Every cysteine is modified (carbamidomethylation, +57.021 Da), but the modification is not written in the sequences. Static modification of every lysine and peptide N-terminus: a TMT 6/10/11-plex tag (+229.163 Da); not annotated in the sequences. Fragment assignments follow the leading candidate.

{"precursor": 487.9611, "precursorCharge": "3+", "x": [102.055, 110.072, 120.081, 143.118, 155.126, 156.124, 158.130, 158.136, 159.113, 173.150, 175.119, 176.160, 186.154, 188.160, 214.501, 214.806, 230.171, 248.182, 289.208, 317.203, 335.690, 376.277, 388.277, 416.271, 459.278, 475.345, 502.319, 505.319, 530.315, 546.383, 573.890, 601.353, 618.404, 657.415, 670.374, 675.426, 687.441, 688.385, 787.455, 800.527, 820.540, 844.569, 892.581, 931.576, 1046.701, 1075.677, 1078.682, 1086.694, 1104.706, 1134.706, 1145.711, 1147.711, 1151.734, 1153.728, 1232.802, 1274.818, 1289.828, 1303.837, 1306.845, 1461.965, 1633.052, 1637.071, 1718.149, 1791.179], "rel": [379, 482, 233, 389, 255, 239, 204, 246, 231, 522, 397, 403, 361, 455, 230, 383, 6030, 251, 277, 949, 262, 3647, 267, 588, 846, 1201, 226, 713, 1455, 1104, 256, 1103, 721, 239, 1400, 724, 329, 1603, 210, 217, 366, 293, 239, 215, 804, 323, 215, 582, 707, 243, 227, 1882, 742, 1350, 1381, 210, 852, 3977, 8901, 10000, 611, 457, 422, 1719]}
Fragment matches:
376.277	y1 +K
475.345	y2 +V
546.383	y3 +A
675.426	y4 +E
459.278	b2 +TQ
530.315	b3 +A
601.353	b4 +A
688.385	b5 +S
787.455	b6 +V
657.415	y4-18
670.374	b5-18
502.319	a3
102.055	imm. E
230.171	tag ion
Rank 1: TQAASVEAVK, 0.99
Intensity explained: 30%
Organism: Homo sapiens
Observed mass: 1460.861 Da
Order not fixed by the main ion series: T1-Q2

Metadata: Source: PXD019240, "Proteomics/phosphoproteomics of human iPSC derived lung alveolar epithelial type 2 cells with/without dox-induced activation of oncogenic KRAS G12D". Sample species: Homo sapiens. Sample conditions: strain: iPSC line with NKX2-1 GFP and SFTPC tdTomato reporters; material: iPSC-derived alveolar epithelial type 2 cells; genotype: doxycycline-inducible KRAS G12D in AAVS1; extract: whole proteome; tmt mix: doxycycline vs vehicle. Enzyme: trypsin. These spectra were measured on Q Exactive HF-X. Peaks come from MaxQuant's processed lists, in which most multiply charged fragments are given as 1+.